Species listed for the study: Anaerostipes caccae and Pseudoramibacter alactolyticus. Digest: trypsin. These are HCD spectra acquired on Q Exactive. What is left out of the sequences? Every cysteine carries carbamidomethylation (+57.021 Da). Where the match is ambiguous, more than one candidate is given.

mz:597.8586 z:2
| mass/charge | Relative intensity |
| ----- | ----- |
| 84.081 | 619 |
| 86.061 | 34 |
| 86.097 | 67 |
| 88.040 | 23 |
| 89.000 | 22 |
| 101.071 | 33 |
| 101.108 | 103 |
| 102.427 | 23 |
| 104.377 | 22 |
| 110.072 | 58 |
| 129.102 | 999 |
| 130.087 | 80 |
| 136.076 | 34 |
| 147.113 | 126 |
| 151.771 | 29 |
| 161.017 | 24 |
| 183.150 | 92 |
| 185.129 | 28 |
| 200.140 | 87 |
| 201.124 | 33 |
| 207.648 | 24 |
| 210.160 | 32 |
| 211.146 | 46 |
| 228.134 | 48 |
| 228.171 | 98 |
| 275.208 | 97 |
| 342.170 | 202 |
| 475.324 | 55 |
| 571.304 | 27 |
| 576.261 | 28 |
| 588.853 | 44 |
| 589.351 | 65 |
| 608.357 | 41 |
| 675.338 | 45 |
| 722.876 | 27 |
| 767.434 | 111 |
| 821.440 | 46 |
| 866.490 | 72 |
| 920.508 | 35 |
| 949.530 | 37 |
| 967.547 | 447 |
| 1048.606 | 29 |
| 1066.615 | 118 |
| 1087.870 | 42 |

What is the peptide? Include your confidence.
KVTVYETVKK - very strong

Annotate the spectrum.
84.081: imm. K-NH3 | 101.108: a1 | 129.102: y1-H2O | 130.087: y1-NH3 | 136.076: imm. Y | 147.113: y1 | 210.160: b2-H2O | 211.146: b2-NH3 | 228.171: b2 | 275.208: y2 | 475.324: y4 | 588.853: prec-H2O²⁺ | 767.434: y6 | 821.440: b7 | 866.490: y7 | 920.508: b8 | 949.530: y8-H2O | 967.547: y8 | 1048.606: b9 | 1066.615: y9

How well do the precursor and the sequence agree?
The error is +0.6 ppm relative to the theoretical m/z of 597.8583.